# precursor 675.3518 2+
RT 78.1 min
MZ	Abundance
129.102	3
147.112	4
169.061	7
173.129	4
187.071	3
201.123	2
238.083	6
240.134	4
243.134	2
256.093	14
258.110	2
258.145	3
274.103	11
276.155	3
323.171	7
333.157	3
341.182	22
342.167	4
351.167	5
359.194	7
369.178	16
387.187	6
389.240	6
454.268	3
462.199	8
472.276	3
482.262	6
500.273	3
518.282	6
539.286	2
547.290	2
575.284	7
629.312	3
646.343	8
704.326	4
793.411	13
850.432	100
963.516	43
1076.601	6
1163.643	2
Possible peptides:
#1 EGSLLGFQELEK (prob. 0.99)
Calculated mass: 1348.6874 Da | Share of listed intensity explained: 83% | Bond coverage: 10 of 11 | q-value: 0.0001 | Organism: Pisum sativum | Neutral mass: 1348.689 Da | Stretches of unproven order: E1-G2
Peak labels: y1-H2O at 129.102, y1 at 147.112, b2-H2O at 169.061, int. SL-CO at 173.129, b2 at 187.071, int. SL at 201.123, int. EL at 243.134, b3-H2O at 256.093, int. QE at 258.110, y2-H2O at 258.145, b3 at 274.103, y2 at 276.155, int. GFQ at 333.157, a4 at 359.194, b4-H2O at 369.178, b4 at 387.187, y3 at 389.240, int. GFQE at 462.199, a5 at 472.276, y8++ at 482.262, b5 at 500.273, y4 at 518.282, b6-H2O at 539.286, y5-NH3 at 629.312, y5 at 646.343, y6 at 793.411, y7 at 850.432, y8 at 963.516, y9 at 1076.601, y10 at 1163.643

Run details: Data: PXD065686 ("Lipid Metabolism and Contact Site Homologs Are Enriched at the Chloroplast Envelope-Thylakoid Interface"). In terms of species, the sample is from Lathyrus oleraceus. The sample: material: chloroplast membrane fraction; extract: sucrose gradient membrane fraction, in-gel tryptic digest. Peptides were generated by digestion with trypsin. The measurements were made on Orbitrap Eclipse.